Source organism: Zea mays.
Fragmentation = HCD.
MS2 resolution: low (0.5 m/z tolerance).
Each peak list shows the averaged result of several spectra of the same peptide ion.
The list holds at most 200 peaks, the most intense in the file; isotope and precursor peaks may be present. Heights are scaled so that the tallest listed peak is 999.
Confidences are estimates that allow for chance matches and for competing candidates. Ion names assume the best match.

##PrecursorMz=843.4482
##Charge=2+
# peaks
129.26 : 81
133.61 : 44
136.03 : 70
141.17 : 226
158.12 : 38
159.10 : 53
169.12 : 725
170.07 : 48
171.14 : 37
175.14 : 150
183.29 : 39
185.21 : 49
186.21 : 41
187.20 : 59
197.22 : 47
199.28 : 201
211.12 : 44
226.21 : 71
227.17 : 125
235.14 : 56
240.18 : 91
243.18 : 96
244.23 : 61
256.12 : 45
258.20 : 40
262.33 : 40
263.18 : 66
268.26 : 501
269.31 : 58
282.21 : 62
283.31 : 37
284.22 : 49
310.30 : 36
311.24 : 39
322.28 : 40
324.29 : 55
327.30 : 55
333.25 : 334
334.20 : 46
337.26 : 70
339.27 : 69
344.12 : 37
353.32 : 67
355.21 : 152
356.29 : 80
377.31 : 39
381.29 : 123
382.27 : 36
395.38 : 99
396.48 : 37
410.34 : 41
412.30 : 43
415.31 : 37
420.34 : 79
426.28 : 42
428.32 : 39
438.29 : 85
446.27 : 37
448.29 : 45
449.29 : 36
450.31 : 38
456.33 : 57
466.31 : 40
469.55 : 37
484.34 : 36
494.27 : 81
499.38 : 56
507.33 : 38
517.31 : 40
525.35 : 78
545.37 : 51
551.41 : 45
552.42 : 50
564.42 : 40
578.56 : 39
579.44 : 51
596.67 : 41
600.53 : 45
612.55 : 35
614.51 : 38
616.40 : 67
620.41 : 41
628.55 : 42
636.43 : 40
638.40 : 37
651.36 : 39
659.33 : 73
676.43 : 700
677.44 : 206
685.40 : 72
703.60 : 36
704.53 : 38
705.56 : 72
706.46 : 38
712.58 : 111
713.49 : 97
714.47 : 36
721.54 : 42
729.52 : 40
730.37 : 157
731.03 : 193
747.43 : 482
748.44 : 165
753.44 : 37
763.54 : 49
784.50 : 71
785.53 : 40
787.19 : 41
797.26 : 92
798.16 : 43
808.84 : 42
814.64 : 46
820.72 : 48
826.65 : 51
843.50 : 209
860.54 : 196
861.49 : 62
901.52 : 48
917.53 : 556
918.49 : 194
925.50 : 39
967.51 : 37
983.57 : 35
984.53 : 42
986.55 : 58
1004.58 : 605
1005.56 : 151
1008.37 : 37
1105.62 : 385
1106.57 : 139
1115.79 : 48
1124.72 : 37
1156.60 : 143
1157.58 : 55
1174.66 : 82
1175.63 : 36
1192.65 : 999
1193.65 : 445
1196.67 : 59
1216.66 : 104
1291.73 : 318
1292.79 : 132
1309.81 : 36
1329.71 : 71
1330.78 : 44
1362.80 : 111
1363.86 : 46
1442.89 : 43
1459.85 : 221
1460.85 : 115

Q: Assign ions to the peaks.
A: y1 at 175.14, y2 at 262.33, y3 at 333.25, y4 at 448.29, y5 at 579.44, y6 at 676.43, y7 at 747.43, y8 at 860.54, y9 at 917.53, y10 at 1004.58, y11 at 1105.62, y12 at 1192.65, y13 at 1291.73, y14 at 1362.80, y15 at 1459.85, b2 at 227.17, b3 at 324.29, b4 at 395.38, b5 at 494.27, b9 at 826.65, y6-17 at 659.33, y10-18 at 986.55, y12-18 at 1174.66, b4-18 at 377.31, a2 at 199.28, y7-17 or y15^2+ at 730.37, b4 isotope at 396.48, y6 isotope at 677.44, y7 isotope at 748.44, y8 isotope at 861.49, y9 isotope at 918.49, y10 isotope at 1005.56, y11 isotope at 1106.57, y12 isotope at 1193.65, y13 isotope at 1292.79, y14 isotope at 1363.86, y15 isotope at 1460.85

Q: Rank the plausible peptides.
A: ILPAVSTSGLAPMDASR
Reliability: secure, 99%
Also possible: n/a

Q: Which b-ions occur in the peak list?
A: b2, b3, b4, b5 and b9.

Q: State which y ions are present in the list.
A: y1, y2, y3, y4, y5, y6, y7, y8, y9, y10, y11, y12, y13, y14 and y15.